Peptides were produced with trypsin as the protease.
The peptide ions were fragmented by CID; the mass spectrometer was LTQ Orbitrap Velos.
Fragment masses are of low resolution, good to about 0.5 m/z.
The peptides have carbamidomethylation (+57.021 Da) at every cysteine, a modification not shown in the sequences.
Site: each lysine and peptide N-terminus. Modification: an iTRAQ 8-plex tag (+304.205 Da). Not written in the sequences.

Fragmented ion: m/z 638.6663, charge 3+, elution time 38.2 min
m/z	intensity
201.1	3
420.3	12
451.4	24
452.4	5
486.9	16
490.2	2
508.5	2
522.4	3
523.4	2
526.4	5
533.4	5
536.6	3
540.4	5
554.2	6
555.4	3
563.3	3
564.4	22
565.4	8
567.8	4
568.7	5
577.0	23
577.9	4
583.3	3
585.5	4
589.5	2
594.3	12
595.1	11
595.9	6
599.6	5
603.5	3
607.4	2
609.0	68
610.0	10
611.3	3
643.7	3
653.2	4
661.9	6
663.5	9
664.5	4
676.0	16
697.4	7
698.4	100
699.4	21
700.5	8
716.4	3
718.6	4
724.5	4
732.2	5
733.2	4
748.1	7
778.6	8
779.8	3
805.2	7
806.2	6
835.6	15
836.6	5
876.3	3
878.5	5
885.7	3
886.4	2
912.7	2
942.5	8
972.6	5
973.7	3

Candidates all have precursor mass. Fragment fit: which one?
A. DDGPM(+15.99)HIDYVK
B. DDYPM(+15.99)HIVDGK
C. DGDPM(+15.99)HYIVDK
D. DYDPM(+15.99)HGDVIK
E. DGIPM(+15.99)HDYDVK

Final answer: D, DYDPM(+15.99)HGDVIK. For the b and y ions, the match counts are 8 for A, 12 for B, 10 for C, 17 for D and 5 for E.

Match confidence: 0.99
Assigned peaks: 451.4: y1, 564.4: y2, 663.5: y3, 778.6: y4, 835.6: y5, 972.6: y6, 486.9: y6 2+, 609.0: y8 2+, 748.1: y10 2+, 420.3: b1, 583.3: b2, 698.4: b3, 942.5: b5, 540.4: b6 2+, 676.0: b9 2+, 452.4: y1 isotope, 664.5: y3 isotope, 699.4: b3 isotope, 836.6: y5 isotope, 973.7: y6 isotope